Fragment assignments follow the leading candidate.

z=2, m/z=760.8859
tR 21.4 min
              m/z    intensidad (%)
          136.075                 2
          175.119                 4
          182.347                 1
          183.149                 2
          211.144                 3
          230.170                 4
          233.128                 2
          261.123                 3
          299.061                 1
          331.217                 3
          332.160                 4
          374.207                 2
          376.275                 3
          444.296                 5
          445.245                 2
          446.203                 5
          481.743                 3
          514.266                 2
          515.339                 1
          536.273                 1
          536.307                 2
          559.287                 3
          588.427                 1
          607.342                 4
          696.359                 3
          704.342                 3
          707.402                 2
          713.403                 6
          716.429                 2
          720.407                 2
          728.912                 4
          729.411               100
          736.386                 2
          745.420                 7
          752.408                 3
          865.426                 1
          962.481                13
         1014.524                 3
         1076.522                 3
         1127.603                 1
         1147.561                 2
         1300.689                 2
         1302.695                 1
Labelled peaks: imm. Y = 136.075, a2 = 183.149, b2 = 211.144, cleaved tag = 230.170, internal PYA = 332.160, b3 = 374.207, y1 = 376.275, b4 = 445.245, internal PYAN = 446.203, y6 2+ = 481.743, y2 = 536.307, b5 = 559.287, y3 = 607.342, y10 2+ = 704.342, y4 = 736.386, y5 = 865.426, y6 = 962.481, y7 = 1076.522, y8 = 1147.561
Shortlist: {"IPYANPEEAC[Carbamidomethyl]K[TMT6plex]": 0.99}
Mods: carbamidomethylation on C10 and a TMT 6/10/11-plex tag on K11; Elemental formula: C64[13C]4H106N15[15N]O21S; Precursor error: +1.9 ppm; Intensity explained: 28%; Backbone bonds with an ion: 10 of 10; From protein: sulfate adenylyltransferase (sat, A0A6P1ZKR7); Residues whose order the peaks leave open: none

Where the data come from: Sample origin: Oceanidesulfovibrio marinus. The sample: run type: fraction series; strain: CS1; material: cells. Digested with trypsin. Fragmentation: HCD; instrument: Q Exactive Plus.